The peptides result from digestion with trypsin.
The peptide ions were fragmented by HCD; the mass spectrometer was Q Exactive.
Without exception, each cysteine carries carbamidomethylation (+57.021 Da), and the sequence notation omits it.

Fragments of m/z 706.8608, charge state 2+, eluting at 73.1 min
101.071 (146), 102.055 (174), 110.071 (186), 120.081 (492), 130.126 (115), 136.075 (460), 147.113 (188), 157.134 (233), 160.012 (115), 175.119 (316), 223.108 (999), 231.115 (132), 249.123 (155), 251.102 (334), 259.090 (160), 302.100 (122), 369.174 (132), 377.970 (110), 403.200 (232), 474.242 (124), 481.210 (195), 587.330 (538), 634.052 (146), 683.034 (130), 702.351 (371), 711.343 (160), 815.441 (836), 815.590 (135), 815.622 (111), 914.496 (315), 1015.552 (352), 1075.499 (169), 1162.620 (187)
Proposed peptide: SYFTVLDLANNR
Probability correct: 99%
Competing matches: nothing close
PTMs: none | Molecular formula: C63H97N17O20 | Theoretical neutral mass: 1411.7096 Da | Precursor mass error: -1.8 ppm | Bonds covered: 9 of 11 | Observed mass: 1411.707 Da | Residues the ladder does not order: S1-Y2
What each peak is:
m/z 120.081: immonium F
m/z 136.075: immonium Y
m/z 175.119: y1
m/z 223.108: a2
m/z 231.115: int(FT-18)
m/z 249.123: int(FT)
m/z 251.102: b2
m/z 403.200: y3
m/z 474.242: y4
m/z 481.210: b4-18
m/z 587.330: y5
m/z 702.351: y6
m/z 815.441: y7
m/z 914.496: y8
m/z 1015.552: y9
m/z 1162.620: y10